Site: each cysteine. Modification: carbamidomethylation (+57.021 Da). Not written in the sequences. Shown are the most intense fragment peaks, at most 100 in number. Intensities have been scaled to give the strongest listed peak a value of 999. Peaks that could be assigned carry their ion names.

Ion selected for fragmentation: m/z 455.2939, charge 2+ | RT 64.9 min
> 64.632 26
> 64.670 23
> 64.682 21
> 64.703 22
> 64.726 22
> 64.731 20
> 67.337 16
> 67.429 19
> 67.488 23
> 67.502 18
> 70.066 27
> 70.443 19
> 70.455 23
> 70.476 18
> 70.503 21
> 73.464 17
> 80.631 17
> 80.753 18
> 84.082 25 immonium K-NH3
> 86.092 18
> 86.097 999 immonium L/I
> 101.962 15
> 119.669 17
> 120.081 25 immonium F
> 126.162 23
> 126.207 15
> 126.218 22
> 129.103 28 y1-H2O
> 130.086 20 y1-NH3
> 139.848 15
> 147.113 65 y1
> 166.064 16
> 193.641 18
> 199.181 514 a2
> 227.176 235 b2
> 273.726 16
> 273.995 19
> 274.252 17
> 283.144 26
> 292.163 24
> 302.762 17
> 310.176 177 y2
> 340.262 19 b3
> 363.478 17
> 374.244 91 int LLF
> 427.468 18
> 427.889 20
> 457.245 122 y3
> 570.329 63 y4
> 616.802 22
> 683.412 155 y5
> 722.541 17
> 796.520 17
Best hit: IILLFYK
Probability: 99%
Next best: none in contention
Modifications: none
Monoisotopic mass: 908.5735 Da
Error: -0.3 ppm
Intensity explained: 77%
Bonds covered: 5 of 6
Source protein: Protein krasavietz (kra, Q9VNE2)
Residues: 363-369
Measured neutral mass: 908.573 Da
Order not shown by the fragments: none

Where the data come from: Source species: Drosophila melanogaster. Conditions of this sample: material: flight muscle. The protease here was trypsin. Run on Q Exactive HF, fragmented with HCD.